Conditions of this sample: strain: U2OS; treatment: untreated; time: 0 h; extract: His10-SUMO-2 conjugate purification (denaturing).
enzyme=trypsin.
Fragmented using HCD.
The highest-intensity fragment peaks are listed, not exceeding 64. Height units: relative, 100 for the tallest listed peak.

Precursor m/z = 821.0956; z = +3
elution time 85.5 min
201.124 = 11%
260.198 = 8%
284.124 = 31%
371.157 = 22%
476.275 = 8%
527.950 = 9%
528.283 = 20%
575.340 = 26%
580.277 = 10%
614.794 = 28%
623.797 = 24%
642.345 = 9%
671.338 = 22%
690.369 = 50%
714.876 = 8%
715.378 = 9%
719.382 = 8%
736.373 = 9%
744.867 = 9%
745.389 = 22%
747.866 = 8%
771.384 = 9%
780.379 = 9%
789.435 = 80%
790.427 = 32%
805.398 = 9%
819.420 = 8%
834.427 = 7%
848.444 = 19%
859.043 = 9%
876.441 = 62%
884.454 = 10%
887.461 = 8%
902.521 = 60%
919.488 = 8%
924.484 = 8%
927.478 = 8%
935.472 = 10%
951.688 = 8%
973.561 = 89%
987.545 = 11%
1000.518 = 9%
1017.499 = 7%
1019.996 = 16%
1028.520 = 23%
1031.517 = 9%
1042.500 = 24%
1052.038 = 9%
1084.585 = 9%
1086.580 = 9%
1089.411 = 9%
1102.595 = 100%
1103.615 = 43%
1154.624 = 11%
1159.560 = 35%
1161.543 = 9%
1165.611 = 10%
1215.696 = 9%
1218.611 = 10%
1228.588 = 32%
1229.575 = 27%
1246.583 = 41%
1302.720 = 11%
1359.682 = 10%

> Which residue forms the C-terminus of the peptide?
K, that is, lysine.

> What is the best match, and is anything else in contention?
{"MPSFRVSAPGESIEALVDVSELK": 0.99}

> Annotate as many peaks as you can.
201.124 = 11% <internal-SI>
260.198 = 8% <y(2)+>
284.124 = 31% <internal-PGE>
371.157 = 22% <internal-PGES>
476.275 = 8% <y(4)+>
527.950 = 9% <unknown>
528.283 = 20% <unknown>
575.340 = 26% <y(5)+>
580.277 = 10% <b(11)++>
614.794 = 28% <b(12)-H2O++>
623.797 = 24% <b(12)++>
642.345 = 9% <unknown>
671.338 = 22% <b(13)-H2O++>
690.369 = 50% <y(6)+>
714.876 = 8% <unknown>
715.378 = 9% <unknown>
719.382 = 8% <unknown>
736.373 = 9% <y(14)-NH3++>
744.867 = 9% <b(14)++>
745.389 = 22% <unknown>
747.866 = 8% <unknown>
771.384 = 9% <b(15)-H2O++>
780.379 = 9% <b(15)++>
789.435 = 80% <y(7)+>
790.427 = 32% <unknown>
805.398 = 9% <b(7)+>
819.420 = 8% <unknown>
834.427 = 7% <unknown>
848.444 = 19% <a(8)+>
859.043 = 9% <unknown>
876.441 = 62% <b(8)+>
884.454 = 10% <unknown>
887.461 = 8% <unknown>
902.521 = 60% <y(8)+>
919.488 = 8% <unknown>
924.484 = 8% <unknown>
927.478 = 8% <unknown>
935.472 = 10% <b(18)-NH3++>
951.688 = 8% <unknown>
973.561 = 89% <y(9)+>
987.545 = 11% <unknown>
1000.518 = 9% <unknown>
1017.499 = 7% <unknown>
1019.996 = 16% <unknown>
1028.520 = 23% <b(20)-NH3++>
1031.517 = 9% <unknown>
1042.500 = 24% <unknown>
1052.038 = 9% <unknown>
1084.585 = 9% <y(10)-H2O+>
1086.580 = 9% <unknown>
1089.411 = 9% <unknown>
1102.595 = 100% <y(10)+>
1103.615 = 43% <unknown>
1154.624 = 11% <unknown>
1159.560 = 35% <b(11)+>
1161.543 = 9% <unknown>
1165.611 = 10% <y(22)++>
1215.696 = 9% <y(11)+>
1218.611 = 10% <unknown>
1228.588 = 32% <b(12)-H2O+>
1229.575 = 27% <b(12)-NH3+>
1246.583 = 41% <b(12)+>
1302.720 = 11% <y(12)+>
1359.682 = 10% <b(13)+>

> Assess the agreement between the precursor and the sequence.
The calculated m/z equals 821.0930; accordingly, the error equals +3.2 ppm.

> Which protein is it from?
Protein AHNAK2 (AHNAK2, Q8IVF2), residues 2655 to 2677.